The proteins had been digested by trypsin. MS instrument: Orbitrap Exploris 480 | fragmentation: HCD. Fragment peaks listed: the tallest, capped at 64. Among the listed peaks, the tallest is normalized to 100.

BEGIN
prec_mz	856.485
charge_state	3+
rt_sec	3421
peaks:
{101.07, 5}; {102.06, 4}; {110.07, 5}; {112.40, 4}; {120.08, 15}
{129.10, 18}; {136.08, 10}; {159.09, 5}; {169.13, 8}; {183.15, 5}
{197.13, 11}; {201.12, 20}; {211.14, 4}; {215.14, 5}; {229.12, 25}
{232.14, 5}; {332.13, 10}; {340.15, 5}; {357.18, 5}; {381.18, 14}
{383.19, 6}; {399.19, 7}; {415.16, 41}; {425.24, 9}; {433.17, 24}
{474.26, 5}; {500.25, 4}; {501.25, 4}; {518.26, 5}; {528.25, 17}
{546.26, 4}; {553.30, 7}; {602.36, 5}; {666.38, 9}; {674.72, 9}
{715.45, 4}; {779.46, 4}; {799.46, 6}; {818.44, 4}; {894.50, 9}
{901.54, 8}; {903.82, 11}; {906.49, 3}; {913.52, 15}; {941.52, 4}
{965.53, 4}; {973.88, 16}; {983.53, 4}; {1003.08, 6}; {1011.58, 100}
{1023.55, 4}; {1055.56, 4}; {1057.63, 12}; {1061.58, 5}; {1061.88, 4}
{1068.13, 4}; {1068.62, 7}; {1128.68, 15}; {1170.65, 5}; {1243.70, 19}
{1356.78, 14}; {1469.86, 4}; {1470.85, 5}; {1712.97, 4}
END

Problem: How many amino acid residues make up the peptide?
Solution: The peptide is 24 residues long.

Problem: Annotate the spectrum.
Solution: 1011.58 (y19 2+) | 415.16 (b4-H2O) | 229.12 (b2) | 433.17 (b4) | 201.12 (a2) | 1243.70 (y12) | 528.25 (b5-H2O) | 1128.68 (y11) | 913.52 (y17 2+) | 1356.78 (y13) | 1057.63 (y10) | 197.13 (int. PV) | 332.13 (b3) | 425.24 (int. PVLD) | 666.38 (int. PVLDQL) | 901.54 (y8) | 169.13 (int. PV-CO) | 553.30 (int. PVLDQ) | 1003.08 (y19-NH3 2+) | 799.46 (y15 2+) | 602.36 (y5) | 232.14 (y2) | 474.26 (y4) | 518.26 (a5) | 215.14 (int. TI) | 101.07 (immonium Q) | 1470.85 (y14 M+1) | 357.18 (int. LDQ) | 183.15 (int. IP-CO) | 1469.86 (y14) | 102.06 (immonium E) | 211.14 (int. IP) | 1712.97 (y16) | 546.26 (b5) | 1068.13 (y20 2+) | 715.45 (y6)

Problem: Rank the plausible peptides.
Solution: DLCTIPVLDQLLDAGVSVLKLEGR (confidence 90%)